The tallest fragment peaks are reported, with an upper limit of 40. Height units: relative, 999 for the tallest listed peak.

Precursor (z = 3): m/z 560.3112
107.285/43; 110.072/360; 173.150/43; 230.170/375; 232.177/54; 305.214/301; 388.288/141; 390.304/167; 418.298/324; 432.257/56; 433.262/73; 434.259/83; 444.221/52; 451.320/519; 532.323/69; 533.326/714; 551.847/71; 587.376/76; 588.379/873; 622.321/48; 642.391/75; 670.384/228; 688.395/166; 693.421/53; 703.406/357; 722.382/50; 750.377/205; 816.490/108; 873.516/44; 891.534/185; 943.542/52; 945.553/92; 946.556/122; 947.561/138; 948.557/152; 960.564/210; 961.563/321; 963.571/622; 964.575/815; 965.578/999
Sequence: [+304.2071]-EMGQHVQNK[+304.2071] [0.90]
Formula: C59[13C]14H121N17[15N]4O21S
Precursor mass error: +0.0 ppm
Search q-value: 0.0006
Species: Arabidopsis thaliana
Neutral mass: 1677.912 Da
Matched peaks:
451.320	y1
110.072	imm. H
305.214	intact tag
750.377	b4
434.259	b1
693.421	y3
444.221	b5++
722.382	a4
622.321	b3

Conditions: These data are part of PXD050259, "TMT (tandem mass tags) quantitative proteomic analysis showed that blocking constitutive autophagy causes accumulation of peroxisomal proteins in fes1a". Sample: Arabidopsis thaliana. Experimental condition: material: seedlings; medium: MS solid medium. For digestion, trypsin was used. Instrument used: Q Exactive HF. Fragmentation used: HCD.